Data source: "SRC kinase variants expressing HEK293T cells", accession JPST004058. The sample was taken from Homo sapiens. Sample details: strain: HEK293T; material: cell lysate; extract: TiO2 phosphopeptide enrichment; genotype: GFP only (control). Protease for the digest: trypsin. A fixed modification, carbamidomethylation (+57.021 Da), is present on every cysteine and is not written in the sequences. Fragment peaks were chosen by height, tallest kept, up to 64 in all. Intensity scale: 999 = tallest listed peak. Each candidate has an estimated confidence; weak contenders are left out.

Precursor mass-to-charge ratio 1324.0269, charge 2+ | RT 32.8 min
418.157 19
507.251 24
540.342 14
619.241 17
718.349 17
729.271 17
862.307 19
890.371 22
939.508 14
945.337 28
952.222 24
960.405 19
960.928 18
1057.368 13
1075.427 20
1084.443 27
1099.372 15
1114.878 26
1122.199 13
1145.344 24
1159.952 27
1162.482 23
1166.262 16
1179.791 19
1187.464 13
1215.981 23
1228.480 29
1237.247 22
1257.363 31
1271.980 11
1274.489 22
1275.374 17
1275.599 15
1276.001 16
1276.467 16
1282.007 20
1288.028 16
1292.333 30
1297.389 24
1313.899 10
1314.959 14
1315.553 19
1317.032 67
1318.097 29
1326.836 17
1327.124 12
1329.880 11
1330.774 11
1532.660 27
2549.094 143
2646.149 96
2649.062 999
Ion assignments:
- y5, 507.251
- y8, 718.349
- y12, 1228.480
- b4, 418.157
- b8, 862.307
- b14, 1532.660
- b7-H2O, 729.271
- b9-H2O, 945.337
- b11-H2O, 1187.464
Peptide matches:
* NSTDAEEDTEIVDLDS[+79.9663]DGPGTSSGR - very likely, 90%
Modified residues: phosphorylation on S16
Precursor mass error: -2.3 ppm
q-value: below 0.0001
Source protein: Bromodomain and WD repeat-containing protein 3 (BRWD3, Q6RI45)
Order not shown by the fragments: N1-D4, A5-D8, T9-D13, D15-D17, G18-G20, T21-R25